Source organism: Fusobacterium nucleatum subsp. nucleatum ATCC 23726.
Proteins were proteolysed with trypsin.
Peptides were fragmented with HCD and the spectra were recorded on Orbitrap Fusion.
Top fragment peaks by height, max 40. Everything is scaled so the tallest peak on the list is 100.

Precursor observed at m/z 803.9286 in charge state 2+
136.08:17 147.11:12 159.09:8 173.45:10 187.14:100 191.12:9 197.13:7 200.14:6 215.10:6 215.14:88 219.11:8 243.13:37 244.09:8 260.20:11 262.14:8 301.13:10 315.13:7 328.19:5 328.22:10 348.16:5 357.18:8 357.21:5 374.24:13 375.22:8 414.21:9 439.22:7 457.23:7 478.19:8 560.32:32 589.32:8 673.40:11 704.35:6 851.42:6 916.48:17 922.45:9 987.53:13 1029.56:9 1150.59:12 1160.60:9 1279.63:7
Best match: TILEYANEIWNIK
Match confidence: 0.99
Matched intensity: 78% | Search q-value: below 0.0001 | Protein's organism: Fusobacterium nucleatum
What each peak is: 136.08 imm(Y); 147.11 y1; 159.09 imm(W); 187.14 a2; 197.13 b2-H2O; 215.14 b2; 243.13 internal LE; 244.09 internal NE; 260.20 y2; 301.13 internal WN; 315.13 internal ANE; 328.22 b3; 357.18 internal NEI; 357.21 y3-NH3; 374.24 y3; 414.21 internal IWN; 478.19 internal EYAN; 560.32 y4; 673.40 y5; 916.48 y7; 987.53 y8; 1150.59 y9; 1279.63 y10